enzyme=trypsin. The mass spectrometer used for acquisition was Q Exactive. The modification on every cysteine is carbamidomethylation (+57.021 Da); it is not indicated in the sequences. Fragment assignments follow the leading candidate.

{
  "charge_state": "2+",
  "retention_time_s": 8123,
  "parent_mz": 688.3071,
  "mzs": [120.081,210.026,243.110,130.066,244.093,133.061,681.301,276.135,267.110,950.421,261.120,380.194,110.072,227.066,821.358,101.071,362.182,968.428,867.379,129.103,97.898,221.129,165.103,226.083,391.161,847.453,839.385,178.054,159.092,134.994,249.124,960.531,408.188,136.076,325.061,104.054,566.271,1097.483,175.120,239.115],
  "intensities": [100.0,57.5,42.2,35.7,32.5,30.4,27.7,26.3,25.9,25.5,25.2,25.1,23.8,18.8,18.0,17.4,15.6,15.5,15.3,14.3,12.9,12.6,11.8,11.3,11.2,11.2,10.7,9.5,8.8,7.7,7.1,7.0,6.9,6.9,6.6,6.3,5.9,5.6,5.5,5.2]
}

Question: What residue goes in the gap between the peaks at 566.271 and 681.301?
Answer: The gap equals 115.030 and corresponds to aspartate (D), which has a residue mass of 115.027.

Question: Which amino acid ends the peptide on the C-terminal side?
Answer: That is asparagine (N).

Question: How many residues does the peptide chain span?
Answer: 10 residues long.

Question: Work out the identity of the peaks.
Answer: 101.071 -> immonium Q | 110.072 -> immonium H | 120.081 -> immonium F | 133.061 -> y1 | 159.092 -> immonium W | 221.129 -> int(TF-CO) | 239.115 -> a2 | 243.110 -> y2-H2O | 244.093 -> y2-NH3 | 249.124 -> int(TF) | 261.120 -> y2 | 267.110 -> b2 | 276.135 -> int(FQ) | 362.182 -> b3-H2O | 380.194 -> b3 | 391.161 -> y3-NH3 | 408.188 -> y3 | 566.271 -> b4 | 681.301 -> b5 | 839.385 -> a6 | 867.379 -> b6 | 950.421 -> b7-H2O | 968.428 -> b7 | 1097.483 -> b8-H2O

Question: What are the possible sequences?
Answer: HEIWDWTFQN - almost certain

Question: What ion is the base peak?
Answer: That peak, m/z 120.081, is immonium F: the immonium ion of phenylalanine.